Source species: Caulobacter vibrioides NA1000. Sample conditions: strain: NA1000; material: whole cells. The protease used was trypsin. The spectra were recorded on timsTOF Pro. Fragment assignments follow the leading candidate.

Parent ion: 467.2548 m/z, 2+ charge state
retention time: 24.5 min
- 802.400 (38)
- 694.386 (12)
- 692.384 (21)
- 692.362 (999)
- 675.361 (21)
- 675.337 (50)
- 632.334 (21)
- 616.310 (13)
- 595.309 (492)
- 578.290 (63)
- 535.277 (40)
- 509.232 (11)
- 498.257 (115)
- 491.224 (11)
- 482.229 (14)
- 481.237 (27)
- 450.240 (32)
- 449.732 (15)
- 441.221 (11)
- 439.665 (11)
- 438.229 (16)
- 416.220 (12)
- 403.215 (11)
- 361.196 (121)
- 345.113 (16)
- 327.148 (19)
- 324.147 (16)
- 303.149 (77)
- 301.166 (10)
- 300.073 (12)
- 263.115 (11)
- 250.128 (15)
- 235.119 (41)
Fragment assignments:
235.119 internal PH
324.147 internal HW
361.196 y2+
481.237 y3-NH3+
498.257 y3+
578.290 y4-NH3+
595.309 y4+
675.337 y5-NH3+
692.362 y5+
Top candidate: LQPPHWR
Match probability: 99%
Modified residues: none | Formula: C44H64N14O9 | Bonds covered: 4 of 6 | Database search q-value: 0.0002 | Measured neutral mass: 932.495 Da | Order not shown by the fragments: L1-Q2, W6-R7